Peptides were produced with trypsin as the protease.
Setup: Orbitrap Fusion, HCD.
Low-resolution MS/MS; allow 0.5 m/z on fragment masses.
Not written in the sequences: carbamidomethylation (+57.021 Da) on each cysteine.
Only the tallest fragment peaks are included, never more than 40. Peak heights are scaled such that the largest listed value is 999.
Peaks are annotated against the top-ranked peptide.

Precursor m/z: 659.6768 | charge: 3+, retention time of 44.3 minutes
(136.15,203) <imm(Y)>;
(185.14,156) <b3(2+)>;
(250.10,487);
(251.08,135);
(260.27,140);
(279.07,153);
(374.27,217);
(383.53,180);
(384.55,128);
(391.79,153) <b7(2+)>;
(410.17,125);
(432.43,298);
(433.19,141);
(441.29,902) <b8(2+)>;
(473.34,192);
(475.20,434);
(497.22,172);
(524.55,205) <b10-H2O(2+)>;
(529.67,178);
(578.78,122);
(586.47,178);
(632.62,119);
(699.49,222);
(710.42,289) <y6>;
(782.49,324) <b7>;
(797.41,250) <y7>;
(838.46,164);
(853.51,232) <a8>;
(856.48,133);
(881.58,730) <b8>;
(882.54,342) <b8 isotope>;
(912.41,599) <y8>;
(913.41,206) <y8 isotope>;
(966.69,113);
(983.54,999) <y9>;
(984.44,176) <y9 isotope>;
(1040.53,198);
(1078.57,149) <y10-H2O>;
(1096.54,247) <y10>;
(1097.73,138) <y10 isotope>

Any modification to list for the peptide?
Modifications to report: none.

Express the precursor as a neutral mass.
Mass (neutral) 1976.009 Da, computed as (m/z − 1.00728) × 3.

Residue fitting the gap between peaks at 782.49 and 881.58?
A residue mass of 99.07, that of valine (V), matches the observed gap of 99.09.

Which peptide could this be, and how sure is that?
LRVQNGNVIADSGESYVR
Certainty: 99%

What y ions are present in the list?
y6, y7, y8, y9 and y10.

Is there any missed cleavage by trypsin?
Yes, 1: after R2.

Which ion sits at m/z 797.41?
The ion observed at m/z 797.41 is y7. It represents the last 7 residues (SGESYVR), charge 1+.

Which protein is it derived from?
DUF1508 domain-containing protein (TK0001_3315, A0A2N9ARA9), residues 17 to 34; number of other genes with the same peptide: 1.